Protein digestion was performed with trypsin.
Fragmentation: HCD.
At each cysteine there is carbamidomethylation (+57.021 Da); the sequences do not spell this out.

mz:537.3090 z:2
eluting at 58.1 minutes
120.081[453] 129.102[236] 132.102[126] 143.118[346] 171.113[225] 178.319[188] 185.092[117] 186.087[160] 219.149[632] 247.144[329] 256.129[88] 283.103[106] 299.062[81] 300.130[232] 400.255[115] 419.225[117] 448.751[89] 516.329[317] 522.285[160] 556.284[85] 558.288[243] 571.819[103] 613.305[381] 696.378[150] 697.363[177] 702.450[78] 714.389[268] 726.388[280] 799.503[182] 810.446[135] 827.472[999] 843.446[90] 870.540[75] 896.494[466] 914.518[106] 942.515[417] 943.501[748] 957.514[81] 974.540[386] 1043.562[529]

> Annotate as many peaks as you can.
132.102 = y(1); 558.288 = y(6); 714.389 = y(7); 827.472 = y(8); 974.540 = y(9); 247.144 = b(2); 516.329 = b(4); 942.515 = b(9); 696.378 = y(7)-H2O; 697.363 = y(7)-NH3; 957.514 = y(9)-NH3; 219.149 = a(2); 914.518 = a(9); 256.129 = internal PGT; 120.081 = Imm-F

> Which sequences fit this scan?
VFLRPGTGNI (confidence 99%)

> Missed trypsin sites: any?
No missed cleavages.

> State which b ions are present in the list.
b2, b4 and b9.